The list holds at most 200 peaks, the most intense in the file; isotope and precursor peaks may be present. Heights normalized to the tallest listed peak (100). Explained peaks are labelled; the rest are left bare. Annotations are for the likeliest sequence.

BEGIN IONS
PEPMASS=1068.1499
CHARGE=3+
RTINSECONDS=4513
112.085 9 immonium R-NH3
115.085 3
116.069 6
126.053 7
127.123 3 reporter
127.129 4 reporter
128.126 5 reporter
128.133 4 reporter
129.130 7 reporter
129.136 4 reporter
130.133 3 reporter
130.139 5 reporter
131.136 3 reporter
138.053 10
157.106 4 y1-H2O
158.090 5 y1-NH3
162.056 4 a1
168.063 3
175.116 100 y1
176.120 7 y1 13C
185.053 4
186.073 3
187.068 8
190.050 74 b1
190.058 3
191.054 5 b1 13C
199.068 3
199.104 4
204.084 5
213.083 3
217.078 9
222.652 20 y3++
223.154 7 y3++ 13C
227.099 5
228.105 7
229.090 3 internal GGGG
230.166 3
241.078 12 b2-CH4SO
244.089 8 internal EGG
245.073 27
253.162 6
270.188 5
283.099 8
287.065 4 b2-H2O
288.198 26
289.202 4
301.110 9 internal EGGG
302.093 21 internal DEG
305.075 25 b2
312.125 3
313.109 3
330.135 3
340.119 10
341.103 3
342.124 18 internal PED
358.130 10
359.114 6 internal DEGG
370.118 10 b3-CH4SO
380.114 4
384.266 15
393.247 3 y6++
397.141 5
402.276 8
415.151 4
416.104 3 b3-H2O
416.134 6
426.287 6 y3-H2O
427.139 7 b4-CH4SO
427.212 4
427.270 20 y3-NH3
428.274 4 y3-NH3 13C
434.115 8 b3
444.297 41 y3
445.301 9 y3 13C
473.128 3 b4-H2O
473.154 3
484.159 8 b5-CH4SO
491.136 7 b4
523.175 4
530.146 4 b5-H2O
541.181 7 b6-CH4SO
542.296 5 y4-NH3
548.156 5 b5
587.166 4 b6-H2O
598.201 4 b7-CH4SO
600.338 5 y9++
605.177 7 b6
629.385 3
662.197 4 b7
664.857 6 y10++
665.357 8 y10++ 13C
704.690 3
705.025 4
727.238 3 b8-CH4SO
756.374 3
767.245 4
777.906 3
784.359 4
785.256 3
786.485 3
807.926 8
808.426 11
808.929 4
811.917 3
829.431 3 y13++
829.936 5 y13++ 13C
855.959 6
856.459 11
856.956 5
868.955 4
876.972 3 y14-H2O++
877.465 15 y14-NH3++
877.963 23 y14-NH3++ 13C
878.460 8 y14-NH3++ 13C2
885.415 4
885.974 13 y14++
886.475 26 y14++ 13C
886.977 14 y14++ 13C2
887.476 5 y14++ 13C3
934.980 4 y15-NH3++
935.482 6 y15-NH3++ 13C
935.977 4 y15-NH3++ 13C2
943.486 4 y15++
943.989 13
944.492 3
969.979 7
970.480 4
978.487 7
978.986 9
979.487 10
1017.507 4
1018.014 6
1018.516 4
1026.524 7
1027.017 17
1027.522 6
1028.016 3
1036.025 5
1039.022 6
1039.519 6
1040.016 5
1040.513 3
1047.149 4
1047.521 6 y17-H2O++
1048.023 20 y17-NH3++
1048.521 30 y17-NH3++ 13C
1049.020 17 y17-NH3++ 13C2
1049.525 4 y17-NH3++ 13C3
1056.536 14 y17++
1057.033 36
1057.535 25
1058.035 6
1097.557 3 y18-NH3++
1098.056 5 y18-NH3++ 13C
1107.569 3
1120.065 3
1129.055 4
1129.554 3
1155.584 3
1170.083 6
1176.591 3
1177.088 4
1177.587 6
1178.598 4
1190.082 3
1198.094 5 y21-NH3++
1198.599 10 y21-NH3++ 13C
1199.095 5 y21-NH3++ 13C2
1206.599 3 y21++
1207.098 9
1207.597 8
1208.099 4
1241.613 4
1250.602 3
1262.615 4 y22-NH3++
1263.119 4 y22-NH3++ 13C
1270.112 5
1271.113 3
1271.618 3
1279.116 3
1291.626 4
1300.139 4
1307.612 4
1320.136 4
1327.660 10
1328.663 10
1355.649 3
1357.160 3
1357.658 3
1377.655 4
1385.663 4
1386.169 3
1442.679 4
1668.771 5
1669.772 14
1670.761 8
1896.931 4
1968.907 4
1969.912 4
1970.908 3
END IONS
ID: [Acetyl]-M[Oxidation]DEGGGGEGGSVPEDLSLEEREELLDIRR 90%
Chemical formula: C130H212N38O54S | Theoretical neutral mass: 3201.4732 Da | Intensity explained: 54% | Bonds covered: 17 of 28 | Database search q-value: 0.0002 | Protein match: Cytohesin-3 (Cyth3, O08967) | Position in protein: 1-29 | Protein's organism: Mus musculus | Precursor neutral mass: 3201.428 Da | Order taken from the database: G9-V12, P13-E14, S17-E19, R21-E23, L24-D26, I27-R28

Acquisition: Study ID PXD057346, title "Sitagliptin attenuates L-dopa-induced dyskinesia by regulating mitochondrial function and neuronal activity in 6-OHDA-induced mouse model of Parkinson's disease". The sample was obtained from Mus musculus. Recorded for this sample: run type: fraction series; material: striatum; mixed conditions: vehicle + L-dopa and sitagliptin + L-dopa; fraction: fraction 11. Proteolysis was carried out with trypsin. For these measurements the instrument was Orbitrap Exploris 240 and fragmentation was done by HCD.